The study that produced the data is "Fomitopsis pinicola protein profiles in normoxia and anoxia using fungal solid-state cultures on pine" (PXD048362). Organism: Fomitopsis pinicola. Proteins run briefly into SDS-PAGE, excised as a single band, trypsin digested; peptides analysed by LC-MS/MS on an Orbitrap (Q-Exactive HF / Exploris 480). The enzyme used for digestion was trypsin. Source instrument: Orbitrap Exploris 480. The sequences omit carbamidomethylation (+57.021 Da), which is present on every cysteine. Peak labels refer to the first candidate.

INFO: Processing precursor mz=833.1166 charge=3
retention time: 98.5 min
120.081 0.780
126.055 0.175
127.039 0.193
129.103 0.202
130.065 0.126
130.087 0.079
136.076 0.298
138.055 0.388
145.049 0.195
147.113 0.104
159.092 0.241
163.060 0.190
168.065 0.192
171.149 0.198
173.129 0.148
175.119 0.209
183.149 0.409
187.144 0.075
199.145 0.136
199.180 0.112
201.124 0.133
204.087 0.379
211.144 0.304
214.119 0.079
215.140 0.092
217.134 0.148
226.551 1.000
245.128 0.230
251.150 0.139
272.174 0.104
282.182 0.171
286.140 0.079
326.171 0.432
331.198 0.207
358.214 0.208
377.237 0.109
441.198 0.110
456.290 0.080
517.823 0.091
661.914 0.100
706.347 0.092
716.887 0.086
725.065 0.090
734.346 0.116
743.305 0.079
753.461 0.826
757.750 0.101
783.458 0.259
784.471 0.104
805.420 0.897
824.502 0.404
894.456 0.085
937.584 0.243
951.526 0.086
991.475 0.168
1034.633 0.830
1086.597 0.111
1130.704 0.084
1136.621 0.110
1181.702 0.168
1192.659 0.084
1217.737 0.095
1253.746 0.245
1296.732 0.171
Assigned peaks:
ion	m/z
Imm-F	120.081
Imm-Y	136.076
a2	171.149
y1	175.119
b2	199.145
y2	272.174
int. PIA	282.182
int. GLD	286.140
int. LDP	326.171
int. FPI	358.214
y7^2	377.237
int. DPID	441.198
y4	456.290
y10^2	517.823
b7	706.347
y7	753.461
y8	824.502
y9	937.584
b10	991.475
y10	1034.633
y11	1181.702
y12	1296.732
Candidates, best first: {"VVSYADAGLDPIDFPIAPTVALPR": "secure"}
Bond coverage: 12 of 23; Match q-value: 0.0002